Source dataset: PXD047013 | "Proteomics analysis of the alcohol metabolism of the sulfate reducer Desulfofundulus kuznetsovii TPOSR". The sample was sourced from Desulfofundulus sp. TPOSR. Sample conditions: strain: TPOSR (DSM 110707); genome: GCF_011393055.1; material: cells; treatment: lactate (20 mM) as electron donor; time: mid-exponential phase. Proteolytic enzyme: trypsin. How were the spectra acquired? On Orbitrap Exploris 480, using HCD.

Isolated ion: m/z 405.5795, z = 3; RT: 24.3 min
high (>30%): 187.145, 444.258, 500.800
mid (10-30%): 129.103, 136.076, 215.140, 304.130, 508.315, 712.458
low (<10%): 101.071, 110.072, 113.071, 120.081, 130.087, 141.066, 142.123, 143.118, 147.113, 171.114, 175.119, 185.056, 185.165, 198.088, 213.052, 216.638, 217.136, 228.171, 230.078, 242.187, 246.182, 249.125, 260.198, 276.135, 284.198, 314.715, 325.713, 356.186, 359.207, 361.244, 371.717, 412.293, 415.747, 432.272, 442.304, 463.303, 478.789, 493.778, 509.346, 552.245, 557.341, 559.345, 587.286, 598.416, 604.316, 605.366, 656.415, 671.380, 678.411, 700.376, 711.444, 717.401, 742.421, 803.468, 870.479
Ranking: {"TIIGIIGDRTR": "99%"}
Formula: C52H95N17O16
Mass error: +2.0 ppm
Share of listed intensity explained: 55%
Backbone bonds with an ion: 8 of 10
Protein: 3-deoxy-D-arabinoheptulosonate-7-phosphate synthase (SAMN02745219_02016, A0A1M6HH23)
Protein positions: 37-47
Observed mass: 1213.717 Da
Order not shown by the fragments: G7-D8, R9-T10
Annotated peaks: {"y9^2": 500.800, "a2": 187.145, "y8^2": 444.258, "b2": 215.140, "y5-NH3": 587.286, "y6-NH3": 700.376, "y3^2": 216.638, "y10^2": 557.341, "y1": 175.119, "y6^2": 359.207, "internal-IG-CO": 143.118, "y8-NH3": 870.479, "y7^2": 415.747, "internal-IG": 171.114, "internal-IIG": 284.198, "y3": 432.272, "y5": 604.316, "y6": 717.401}